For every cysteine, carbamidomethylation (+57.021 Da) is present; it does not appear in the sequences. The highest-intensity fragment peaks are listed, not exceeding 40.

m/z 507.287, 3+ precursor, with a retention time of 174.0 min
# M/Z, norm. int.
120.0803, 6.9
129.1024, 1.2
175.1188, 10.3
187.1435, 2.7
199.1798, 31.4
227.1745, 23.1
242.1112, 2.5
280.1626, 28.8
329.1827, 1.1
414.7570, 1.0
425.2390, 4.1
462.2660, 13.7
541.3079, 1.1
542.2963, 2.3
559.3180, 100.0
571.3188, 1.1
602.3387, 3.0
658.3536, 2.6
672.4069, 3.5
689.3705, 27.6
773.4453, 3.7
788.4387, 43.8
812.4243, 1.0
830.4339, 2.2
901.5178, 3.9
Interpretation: QTVLFSATLPSSIR
Confidence: 90%
Modified residues: none
Formula: C68H114N18O21
Share of listed intensity explained: 56%
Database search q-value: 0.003
From protein: ATP-dependent RNA helicase DeaD (deaD, Q88LR1)
Position in protein: 182-195
Taxon: Pseudomonas putida
Measured neutral mass: 1518.839 Da
Assigned peaks: y5 at 559.3180 | y5(2+) at 280.1626 | y4 at 462.2660 | y1 at 175.1188 | F immonium at 120.0803 | b4-NH3 at 425.2390 | y7 at 773.4453 | y6 at 672.4069 | b6-H2O at 658.3536 | y5-NH3 at 542.2963 | b8-H2O at 830.4339 | y5-H2O at 541.3079 | b3 at 329.1827 | b5-H2O at 571.3188

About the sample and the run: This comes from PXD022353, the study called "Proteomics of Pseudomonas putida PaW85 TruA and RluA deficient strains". In terms of species, the sample is from Pseudomonas putida KT2440. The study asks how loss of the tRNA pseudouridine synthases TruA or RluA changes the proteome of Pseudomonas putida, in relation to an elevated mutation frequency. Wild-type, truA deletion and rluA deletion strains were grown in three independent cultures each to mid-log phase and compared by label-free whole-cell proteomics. Cells grown in M9 glucose + casamino acids to mid-log (OD580 ~1.0); whole-cell proteome trypsin digested; label-free LC-MS/MS on Agilent 1200 nanoLC with LTQ Orbitrap XL; MaxQuant/Perseus quantification. Sample conditions: strain: PaW85 (KT2440 isogenic); material: whole cells; genotype: truA deletion; medium: M9 glucose + casamino acids; time: mid-log phase. Proteins were proteolysed with trypsin. Which instrument? LTQ Orbitrap XL.